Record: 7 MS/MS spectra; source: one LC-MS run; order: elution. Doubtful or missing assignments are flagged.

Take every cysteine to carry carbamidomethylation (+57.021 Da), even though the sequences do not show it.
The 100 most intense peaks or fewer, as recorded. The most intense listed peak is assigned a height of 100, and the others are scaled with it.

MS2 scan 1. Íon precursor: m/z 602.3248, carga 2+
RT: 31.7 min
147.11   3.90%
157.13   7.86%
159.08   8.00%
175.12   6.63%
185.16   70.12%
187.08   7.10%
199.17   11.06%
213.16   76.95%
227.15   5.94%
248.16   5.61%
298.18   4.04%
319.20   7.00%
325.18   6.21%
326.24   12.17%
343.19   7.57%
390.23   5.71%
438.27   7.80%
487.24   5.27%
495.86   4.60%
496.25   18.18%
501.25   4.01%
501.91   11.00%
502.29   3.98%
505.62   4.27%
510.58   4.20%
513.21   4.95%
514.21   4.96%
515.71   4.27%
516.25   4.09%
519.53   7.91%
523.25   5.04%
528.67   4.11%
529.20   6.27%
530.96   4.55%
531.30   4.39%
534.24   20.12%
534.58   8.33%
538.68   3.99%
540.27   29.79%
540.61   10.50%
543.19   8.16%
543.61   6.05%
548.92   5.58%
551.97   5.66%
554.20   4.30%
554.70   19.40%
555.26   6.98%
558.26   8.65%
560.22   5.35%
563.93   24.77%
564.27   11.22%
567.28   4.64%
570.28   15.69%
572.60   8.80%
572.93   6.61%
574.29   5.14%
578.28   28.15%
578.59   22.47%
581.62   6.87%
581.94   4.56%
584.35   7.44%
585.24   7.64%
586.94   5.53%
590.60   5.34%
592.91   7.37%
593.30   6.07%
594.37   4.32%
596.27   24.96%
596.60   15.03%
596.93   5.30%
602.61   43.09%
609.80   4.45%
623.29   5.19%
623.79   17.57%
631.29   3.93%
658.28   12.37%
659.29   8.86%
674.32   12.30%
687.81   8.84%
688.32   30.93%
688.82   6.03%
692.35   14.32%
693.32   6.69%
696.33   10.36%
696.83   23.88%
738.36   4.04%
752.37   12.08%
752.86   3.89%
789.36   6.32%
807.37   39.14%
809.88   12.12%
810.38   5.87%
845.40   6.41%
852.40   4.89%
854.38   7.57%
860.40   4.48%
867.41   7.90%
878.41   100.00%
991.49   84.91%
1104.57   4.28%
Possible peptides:
* VLIANN[+0.9840]GMAATK	low, 60%
* VLIAN[+0.9840]NGMAATK	very low, 35%
The doubt is over which residue is modified.
Annotation, assuming the first: 878.41 -> y9 | 991.49 -> y10 | 213.16 -> b2 | 807.37 -> y8 | 496.25 -> y10++ | 326.24 -> b3 | 319.20 -> y3 | 693.32 -> y7 | 789.36 -> y8-H2O | 390.23 -> y4 | 248.16 -> y2 | 487.24 -> y10-H2O++ | 860.40 -> y9-H2O | 1104.57 -> y11

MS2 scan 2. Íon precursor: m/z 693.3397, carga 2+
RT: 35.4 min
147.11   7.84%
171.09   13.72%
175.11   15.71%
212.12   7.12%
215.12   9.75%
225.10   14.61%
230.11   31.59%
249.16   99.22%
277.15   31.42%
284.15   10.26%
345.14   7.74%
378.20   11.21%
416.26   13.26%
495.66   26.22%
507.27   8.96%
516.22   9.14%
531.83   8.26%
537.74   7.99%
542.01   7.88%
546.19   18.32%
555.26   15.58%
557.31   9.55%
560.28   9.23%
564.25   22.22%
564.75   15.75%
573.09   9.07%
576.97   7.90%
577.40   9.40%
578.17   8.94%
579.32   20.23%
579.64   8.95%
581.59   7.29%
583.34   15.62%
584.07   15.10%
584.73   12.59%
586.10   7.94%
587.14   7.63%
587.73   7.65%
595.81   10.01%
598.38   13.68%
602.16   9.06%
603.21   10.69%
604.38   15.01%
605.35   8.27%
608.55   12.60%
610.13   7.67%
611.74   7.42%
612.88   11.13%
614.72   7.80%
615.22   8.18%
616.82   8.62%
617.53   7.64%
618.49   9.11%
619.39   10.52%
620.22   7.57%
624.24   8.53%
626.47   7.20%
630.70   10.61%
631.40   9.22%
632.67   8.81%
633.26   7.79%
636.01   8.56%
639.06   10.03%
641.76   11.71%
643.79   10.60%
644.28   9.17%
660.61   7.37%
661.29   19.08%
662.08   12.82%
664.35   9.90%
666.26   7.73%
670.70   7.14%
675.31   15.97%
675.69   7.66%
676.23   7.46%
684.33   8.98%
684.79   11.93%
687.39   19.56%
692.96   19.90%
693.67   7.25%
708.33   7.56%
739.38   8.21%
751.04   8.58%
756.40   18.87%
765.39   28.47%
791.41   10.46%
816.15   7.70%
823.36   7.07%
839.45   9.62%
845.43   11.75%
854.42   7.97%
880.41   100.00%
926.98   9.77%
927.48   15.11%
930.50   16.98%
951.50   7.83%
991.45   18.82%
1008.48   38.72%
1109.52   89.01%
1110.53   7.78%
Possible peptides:
* YITQN[+0.9840]GEYQLR	very high, 99%
Matched intensity: 34%
Annotation: 880.41 -> y7 | 249.16 -> a2 | 1109.52 -> y9 | 1008.48 -> y8 | 277.15 -> b2 | 765.39 -> y6 | 579.32 -> y4 | 991.45 -> y8-NH3 | 555.26 -> y9++ | 416.26 -> y3 | 378.20 -> b3 | 684.33 -> prec-H2O++ | 1110.53 -> y9 13C | 345.14 -> internal TQN[+0.9840]

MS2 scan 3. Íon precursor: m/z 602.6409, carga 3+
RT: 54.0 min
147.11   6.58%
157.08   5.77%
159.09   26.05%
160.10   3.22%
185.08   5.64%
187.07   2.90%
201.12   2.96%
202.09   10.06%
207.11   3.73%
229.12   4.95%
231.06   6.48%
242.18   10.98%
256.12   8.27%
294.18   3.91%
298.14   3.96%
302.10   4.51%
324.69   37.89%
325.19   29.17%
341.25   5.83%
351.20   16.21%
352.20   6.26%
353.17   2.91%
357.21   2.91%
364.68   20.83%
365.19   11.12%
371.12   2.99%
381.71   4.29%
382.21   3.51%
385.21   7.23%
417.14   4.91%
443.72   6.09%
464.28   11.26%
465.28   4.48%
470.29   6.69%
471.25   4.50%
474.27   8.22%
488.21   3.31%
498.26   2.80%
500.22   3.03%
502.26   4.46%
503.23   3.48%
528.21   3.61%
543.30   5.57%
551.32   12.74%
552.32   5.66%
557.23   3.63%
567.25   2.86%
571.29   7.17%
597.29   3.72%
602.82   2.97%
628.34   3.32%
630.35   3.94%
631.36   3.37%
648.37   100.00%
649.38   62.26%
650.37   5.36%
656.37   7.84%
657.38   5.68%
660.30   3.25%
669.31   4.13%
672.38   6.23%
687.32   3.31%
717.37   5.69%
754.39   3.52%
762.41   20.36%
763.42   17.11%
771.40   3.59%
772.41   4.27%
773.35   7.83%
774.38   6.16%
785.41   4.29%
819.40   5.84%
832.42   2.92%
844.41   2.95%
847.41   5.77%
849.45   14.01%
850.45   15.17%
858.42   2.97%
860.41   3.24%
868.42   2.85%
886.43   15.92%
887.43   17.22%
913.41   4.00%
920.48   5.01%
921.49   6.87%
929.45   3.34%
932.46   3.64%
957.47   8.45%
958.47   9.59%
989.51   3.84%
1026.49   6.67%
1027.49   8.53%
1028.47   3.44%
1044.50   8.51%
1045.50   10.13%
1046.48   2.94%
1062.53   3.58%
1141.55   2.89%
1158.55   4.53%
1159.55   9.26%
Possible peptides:
* IKVEWN[+0.9840]DASNPSLGFK	very high, 98%
Matched intensity: 65%
Annotation: 648.37 -> y6 | 649.38 -> y6 13C | 324.69 -> y6++ | 325.19 -> y6++ 13C | 159.09 -> Imm-W | 762.41 -> y7 | 887.43 -> b7 13C | 763.42 -> y7 13C | 351.20 -> y3 | 886.43 -> b7 | 850.45 -> y8 13C | 849.45 -> y8 | 551.32 -> y5 | 464.28 -> y4 | 242.18 -> b2 | 1045.50 -> b9 13C | 958.47 -> b8 13C | 1027.49 -> b9-H2O 13C | 1044.50 -> b9 | 957.47 -> b8 | 656.37 -> b5 | 1026.49 -> b9-H2O | 147.11 -> y1 | 352.20 -> y3 13C | 443.72 -> b7++ | 657.38 -> b5 13C | 552.32 -> y5 13C | 920.48 -> y9 | 229.12 -> internal VE | 417.14 -> internal WN[+0.9840]D | 1158.55 -> b10 | 502.26 -> internal PSLGF | 381.71 -> y7++ | 294.18 -> y2 | 771.40 -> b6 | 382.21 -> y7++ 13C | 660.30 -> y12-NH3++ | 160.10 -> Imm-W 13C | 201.12 -> internal SL | 832.42 -> y8-NH3 | 187.07 -> internal DA | 868.42 -> b7-H2O

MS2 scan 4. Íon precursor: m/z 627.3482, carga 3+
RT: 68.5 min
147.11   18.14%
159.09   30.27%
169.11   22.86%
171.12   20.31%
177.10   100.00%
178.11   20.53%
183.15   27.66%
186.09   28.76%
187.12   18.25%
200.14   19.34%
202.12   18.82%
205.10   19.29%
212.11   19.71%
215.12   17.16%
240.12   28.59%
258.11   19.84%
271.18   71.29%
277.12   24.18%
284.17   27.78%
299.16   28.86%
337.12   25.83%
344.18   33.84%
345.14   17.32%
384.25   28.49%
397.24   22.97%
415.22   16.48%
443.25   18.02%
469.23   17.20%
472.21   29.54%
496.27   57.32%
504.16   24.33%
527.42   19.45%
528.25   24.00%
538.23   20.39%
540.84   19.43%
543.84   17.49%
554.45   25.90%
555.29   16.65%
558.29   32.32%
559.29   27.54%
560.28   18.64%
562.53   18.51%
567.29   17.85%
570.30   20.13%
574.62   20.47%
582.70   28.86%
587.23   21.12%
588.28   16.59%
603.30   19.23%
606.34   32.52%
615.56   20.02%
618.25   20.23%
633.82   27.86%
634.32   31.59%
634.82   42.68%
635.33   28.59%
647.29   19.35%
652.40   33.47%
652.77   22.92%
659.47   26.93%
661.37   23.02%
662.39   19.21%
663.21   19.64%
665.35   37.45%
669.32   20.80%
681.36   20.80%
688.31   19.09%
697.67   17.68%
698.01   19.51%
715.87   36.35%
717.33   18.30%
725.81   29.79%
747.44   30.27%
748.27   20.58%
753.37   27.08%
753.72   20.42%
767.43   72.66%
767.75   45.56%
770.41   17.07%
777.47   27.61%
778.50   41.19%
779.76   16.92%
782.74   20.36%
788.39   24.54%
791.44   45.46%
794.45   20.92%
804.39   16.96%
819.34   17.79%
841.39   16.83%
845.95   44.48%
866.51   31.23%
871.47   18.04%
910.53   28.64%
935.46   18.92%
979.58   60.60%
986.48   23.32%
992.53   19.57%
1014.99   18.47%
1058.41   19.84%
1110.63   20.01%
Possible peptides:
* AGGLLEQTMLVN[+0.9840]GVVLHK	very high, 98%
Matched intensity: 17%
Annotation: 767.43 -> y7 | 979.58 -> y9 | 791.44 -> y14++ | 652.40 -> y6 | 606.34 -> y11++ | 866.51 -> y8 | 186.09 -> b3 | 284.17 -> y2 | 753.37 -> b8-NH3 | 661.37 -> y12-H2O++ | 1110.63 -> y10 | 147.11 -> y1 | 770.41 -> b8

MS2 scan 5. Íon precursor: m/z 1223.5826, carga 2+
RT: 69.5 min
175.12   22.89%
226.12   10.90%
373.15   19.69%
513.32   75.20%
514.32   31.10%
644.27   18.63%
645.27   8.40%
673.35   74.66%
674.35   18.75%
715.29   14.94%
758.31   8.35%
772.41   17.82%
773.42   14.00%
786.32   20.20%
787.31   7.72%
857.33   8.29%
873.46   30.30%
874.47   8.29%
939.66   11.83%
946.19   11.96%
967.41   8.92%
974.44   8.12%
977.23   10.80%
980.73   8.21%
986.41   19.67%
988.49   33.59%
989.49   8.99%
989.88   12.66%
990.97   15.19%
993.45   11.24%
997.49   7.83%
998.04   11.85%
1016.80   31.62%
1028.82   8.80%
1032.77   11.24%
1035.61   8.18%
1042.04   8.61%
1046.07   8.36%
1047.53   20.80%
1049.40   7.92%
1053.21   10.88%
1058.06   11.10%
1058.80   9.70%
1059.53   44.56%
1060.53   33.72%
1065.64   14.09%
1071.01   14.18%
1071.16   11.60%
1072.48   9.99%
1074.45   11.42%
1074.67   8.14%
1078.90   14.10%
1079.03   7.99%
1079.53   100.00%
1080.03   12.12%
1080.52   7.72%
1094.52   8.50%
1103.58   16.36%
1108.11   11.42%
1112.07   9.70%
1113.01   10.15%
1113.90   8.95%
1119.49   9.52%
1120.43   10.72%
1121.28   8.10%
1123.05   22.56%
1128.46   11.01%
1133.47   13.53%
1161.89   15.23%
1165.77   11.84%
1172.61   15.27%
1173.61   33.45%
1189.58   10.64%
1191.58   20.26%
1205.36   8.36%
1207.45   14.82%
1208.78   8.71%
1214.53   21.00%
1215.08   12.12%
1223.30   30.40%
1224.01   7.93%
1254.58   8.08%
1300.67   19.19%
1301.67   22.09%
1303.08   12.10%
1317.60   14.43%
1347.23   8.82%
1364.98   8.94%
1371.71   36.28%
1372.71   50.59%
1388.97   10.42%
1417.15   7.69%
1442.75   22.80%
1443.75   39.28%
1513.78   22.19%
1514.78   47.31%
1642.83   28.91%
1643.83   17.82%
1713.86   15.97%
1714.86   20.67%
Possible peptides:
* NSSPQM[+15.9949]AAEAAAQLADTVCPQIR via the M+1 peak	very high, 99%
Matched intensity: 56%
Annotation: 1079.53 -> y20++ 13C | 513.32 -> y4 | 673.35 -> y5 | 1372.71 -> y12 13C | 1514.78 -> y14 13C | 1059.53 -> y9 | 1443.75 -> y13 13C | 1371.71 -> y12 | 1060.53 -> y9 13C | 988.49 -> y8 | 1173.61 -> y10 13C | 514.32 -> y4 13C | 873.46 -> y7 | 1642.83 -> y15 | 175.12 -> y1 | 1442.75 -> y13 | 1513.78 -> y14 | 1301.67 -> y11 13C | 1714.86 -> y16 13C | 373.15 -> internal PQM[+15.9949] | 1300.67 -> y11 | 674.35 -> y5 13C | 644.27 -> internal PQM[+15.9949]AAE | 772.41 -> y6 | 1643.83 -> y15 13C | 1713.86 -> y16 | 1172.61 -> y10 | 773.42 -> y6 13C | 1080.03 -> y20++ 13C2 | 1074.45 -> b11 | 1128.46 -> b12-NH3 | 989.49 -> y8 13C | 645.27 -> internal PQM[+15.9949]AAE 13C | 874.47 -> y7 13C | 1079.03 -> y20++ | 1080.52 -> y20++ 13C3

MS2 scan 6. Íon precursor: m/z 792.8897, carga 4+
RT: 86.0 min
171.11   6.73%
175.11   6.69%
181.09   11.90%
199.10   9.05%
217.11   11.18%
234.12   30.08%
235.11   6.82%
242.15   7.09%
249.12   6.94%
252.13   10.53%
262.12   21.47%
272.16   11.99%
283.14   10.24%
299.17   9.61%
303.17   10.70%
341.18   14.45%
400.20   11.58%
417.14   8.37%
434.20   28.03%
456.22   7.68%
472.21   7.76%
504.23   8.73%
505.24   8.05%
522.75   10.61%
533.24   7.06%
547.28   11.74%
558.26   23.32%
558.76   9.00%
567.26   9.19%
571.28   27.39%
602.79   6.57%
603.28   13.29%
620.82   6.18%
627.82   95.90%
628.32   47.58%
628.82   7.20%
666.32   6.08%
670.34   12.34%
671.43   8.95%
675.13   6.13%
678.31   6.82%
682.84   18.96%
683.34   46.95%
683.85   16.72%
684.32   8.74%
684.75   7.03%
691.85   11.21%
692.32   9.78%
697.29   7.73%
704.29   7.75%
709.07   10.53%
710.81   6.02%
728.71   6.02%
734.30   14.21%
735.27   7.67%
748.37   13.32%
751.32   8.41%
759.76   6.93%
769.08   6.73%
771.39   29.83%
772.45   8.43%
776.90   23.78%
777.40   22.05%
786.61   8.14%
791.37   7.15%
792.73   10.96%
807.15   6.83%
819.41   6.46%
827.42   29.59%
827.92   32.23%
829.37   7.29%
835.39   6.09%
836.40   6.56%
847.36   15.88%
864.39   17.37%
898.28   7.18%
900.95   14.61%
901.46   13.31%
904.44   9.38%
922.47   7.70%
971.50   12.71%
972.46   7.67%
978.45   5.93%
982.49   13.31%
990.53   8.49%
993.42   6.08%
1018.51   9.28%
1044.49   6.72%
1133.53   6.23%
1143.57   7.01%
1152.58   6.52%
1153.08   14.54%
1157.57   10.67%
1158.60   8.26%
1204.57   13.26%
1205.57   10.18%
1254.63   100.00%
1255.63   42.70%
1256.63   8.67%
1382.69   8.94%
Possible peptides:
* NFGDVSMLPTAAYFTGLQPGESITVHMAGR via the M+1 peak	very high, 99%
Matched intensity: 62%
Annotation: 1254.63 -> y12 | 627.82 -> y12++ | 628.32 -> y12++ 13C | 683.34 -> y13-NH3++ | 1255.63 -> y12 13C | 827.92 -> y16++ 13C | 234.12 -> a2 | 771.39 -> y7 | 827.42 -> y16++ | 571.28 -> y5 | 776.90 -> y15++ | 777.40 -> y15++ 13C | 262.12 -> b2 | 682.84 -> y13-H2O++ | 864.39 -> b8 | 847.36 -> b8-NH3 | 900.95 -> y17++ | 1153.08 -> y22++ 13C | 341.18 -> internal PTAA | 901.46 -> y17++ 13C | 982.49 -> y18++ | 1204.57 -> b12 | 971.50 -> y9 | 670.34 -> y6 | 272.16 -> internal TGL | 691.85 -> y13++ | 1157.57 -> y11 | 1205.57 -> b12 13C | 299.17 -> internal GLQ | 1018.51 -> y29+++ | 1382.69 -> y13 | 1256.63 -> y12 13C2 | 417.14 -> b4-NH3 | 628.82 -> y12++ 13C2 | 242.15 -> internal LQ | 533.24 -> b5 | 1143.57 -> y22-H2O++ | 249.12 -> internal FT | 171.11 -> internal GL | 1044.49 -> b10-H2O | 836.40 -> a8 | 1152.58 -> y22++ | 1133.53 -> b11

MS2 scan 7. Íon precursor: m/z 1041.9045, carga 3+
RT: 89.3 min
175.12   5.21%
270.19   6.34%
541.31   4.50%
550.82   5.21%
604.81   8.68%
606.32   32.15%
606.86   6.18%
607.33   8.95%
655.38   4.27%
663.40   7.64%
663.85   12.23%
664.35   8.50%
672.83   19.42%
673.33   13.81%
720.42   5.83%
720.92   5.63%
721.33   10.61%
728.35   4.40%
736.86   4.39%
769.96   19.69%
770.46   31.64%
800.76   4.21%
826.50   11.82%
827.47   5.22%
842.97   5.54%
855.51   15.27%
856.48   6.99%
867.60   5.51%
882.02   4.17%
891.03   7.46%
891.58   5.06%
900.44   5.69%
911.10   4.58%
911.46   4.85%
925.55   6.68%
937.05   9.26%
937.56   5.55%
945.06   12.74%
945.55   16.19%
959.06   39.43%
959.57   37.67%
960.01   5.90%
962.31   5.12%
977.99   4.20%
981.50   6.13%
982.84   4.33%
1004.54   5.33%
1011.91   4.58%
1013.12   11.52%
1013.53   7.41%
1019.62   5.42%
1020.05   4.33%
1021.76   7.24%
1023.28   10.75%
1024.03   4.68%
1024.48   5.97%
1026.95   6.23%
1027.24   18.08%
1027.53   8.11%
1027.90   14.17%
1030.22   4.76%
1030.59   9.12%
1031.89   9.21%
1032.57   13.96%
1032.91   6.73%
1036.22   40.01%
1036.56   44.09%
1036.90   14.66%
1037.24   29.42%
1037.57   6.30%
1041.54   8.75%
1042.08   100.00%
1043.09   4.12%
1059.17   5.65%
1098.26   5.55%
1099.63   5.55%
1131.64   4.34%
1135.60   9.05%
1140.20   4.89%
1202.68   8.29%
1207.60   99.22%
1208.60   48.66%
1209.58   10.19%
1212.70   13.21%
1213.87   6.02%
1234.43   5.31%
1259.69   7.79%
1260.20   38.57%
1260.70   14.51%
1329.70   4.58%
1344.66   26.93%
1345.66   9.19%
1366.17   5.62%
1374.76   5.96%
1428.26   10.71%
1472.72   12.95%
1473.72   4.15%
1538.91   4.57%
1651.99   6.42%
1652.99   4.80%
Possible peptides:
* IRGVTTNIPFILNVLQHPEFLN[+0.9840]GTATTR	high, 95%
Matched intensity: 49%
Annotation: 1207.60 -> y11 | 1208.60 -> y11 13C | 1036.56 -> prec-NH3+++ 13C | 1036.22 -> prec-NH3+++ | 959.06 -> b17++ | 606.32 -> y6 | 770.46 -> b14++ 13C | 1037.24 -> prec-NH3+++ 13C3 | 1344.66 -> y12 | 769.96 -> b14++ | 672.83 -> y12++ | 855.51 -> b8 | 1036.90 -> prec-NH3+++ 13C2 | 673.33 -> y12++ 13C | 1472.72 -> y13 | 826.50 -> b15++ | 1345.66 -> y12 13C | 607.33 -> y6 13C | 1259.69 -> b22++ | 663.40 -> b12++ | 1651.99 -> b15 | 270.19 -> b2 | 606.86 -> b11++ | 981.50 -> y9 | 720.42 -> b13++ | 720.92 -> b13++ 13C | 1099.63 -> b10 | 175.12 -> y1 | 1652.99 -> b15 13C | 1538.91 -> b14 | 541.31 -> b10-H2O++ | 728.35 -> y13-NH3++ | 736.86 -> y13++ | 882.02 -> b16-NH3++ | 1473.72 -> y13 13C

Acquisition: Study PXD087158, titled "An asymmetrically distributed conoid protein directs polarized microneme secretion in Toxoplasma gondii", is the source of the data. The biological material was derived from Toxoplasma gondii ME49. Proximity-labelling proteomics in Toxoplasma gondii to map protein neighbourhoods of the inner conoid. CF5-TurboID samples were compared with cytosolic TurboID controls, and N- and C-terminal ICAT TurboID fusions were compared with matching controls, with two to three biological replicates each. Recorded for this sample: extract: streptavidin enrichment of biotinylated proteins, in-gel tryptic digest. Enzyme used for proteolysis: trypsin.